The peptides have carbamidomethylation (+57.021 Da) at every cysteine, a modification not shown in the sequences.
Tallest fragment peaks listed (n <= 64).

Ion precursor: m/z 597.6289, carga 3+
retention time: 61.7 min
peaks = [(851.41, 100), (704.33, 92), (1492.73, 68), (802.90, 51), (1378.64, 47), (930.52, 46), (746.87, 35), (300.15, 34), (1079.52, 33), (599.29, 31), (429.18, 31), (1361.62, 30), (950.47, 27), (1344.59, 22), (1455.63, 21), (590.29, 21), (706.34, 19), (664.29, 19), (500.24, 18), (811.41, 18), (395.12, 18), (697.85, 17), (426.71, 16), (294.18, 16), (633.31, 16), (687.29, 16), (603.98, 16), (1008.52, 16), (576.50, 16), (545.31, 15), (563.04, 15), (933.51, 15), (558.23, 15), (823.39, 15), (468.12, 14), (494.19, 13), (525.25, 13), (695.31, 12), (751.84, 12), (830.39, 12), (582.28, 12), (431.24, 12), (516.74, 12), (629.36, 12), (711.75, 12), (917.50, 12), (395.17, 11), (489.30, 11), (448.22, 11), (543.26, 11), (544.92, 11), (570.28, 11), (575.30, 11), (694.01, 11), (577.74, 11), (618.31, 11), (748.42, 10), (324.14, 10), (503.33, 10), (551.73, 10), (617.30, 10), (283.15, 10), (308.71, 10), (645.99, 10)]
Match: GELINGQEVFSADHFK (confidence 99%)
PTMs: none; Formula: C80H119N21O26; Theoretical neutral mass: 1789.8635 Da; Precursor mass error: +0.8 ppm; Matched intensity: 38%; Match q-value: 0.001; From protein: Peptidase M1 membrane alanine aminopeptidase domain-containing protein (SAMN05444388_104142, A0A1M5MDU4); Position in protein: 267-282
Fragment assignments:
y2: 294.18
y3: 431.24
y5: 617.30
y6: 704.33
y7: 851.41
y8: 950.47
y9: 1079.52
y12: 1378.64
y14(2+): 802.90
b3: 300.15
y5-H2O: 599.29
y12-NH3: 1361.62
b8-H2O: 823.39

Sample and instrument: Source species: Flavobacterium johnsoniae. The sample: medium: CYE medium. The peptides result from digestion with trypsin. Instrument = timsTOF Pro.